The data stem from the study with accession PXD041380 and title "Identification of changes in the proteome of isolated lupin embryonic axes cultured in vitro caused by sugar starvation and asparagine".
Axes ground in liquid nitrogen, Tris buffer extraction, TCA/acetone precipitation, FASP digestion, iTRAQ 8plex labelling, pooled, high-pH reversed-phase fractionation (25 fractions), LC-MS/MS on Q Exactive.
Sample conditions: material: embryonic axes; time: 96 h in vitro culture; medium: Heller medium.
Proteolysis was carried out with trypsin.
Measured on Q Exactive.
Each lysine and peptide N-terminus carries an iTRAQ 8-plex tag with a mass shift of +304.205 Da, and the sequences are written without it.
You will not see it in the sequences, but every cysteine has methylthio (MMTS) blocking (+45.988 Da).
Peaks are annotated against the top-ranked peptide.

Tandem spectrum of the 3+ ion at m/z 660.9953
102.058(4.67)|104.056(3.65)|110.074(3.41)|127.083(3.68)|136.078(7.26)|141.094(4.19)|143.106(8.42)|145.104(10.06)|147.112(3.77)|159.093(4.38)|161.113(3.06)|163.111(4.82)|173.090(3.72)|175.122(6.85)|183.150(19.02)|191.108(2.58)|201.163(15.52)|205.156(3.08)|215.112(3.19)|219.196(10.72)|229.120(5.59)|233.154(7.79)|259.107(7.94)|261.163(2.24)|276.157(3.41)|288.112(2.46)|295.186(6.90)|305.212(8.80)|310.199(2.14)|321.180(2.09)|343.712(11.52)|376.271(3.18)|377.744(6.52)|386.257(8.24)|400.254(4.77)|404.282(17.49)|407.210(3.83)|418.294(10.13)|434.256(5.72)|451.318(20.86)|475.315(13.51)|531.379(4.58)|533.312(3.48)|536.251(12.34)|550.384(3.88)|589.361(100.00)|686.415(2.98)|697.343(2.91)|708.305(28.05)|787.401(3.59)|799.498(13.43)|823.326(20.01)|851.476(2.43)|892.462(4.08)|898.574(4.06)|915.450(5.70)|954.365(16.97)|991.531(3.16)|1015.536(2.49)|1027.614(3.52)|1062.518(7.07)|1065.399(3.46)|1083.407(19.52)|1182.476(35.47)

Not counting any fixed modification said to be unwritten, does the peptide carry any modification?
Nope.

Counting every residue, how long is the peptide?
Its length is 15 residues.

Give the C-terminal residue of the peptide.
Residue: arginine (R).

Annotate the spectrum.
ion	m/z
y1 +R	175.122
y3 +MT	407.210
y4 +E	536.251
y6 +GD	708.305
y7 +D	823.326
y8 +M	954.365
y9 +E	1083.407
y10 +V	1182.476
b1 +V	404.282
b2 +A	475.315
b3 +N	589.361
b4 +P	686.415
b5 +I	799.498
b6 +V	898.574
b7 +E	1027.614
y9-H2O	1065.399
internal VE	229.120
intact tag	305.212

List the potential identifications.
VANPIVEMDGDEMTR
Confidence in the match: 0.99

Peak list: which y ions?
y1, y3, y4, y6, y7, y8, y9 and y10.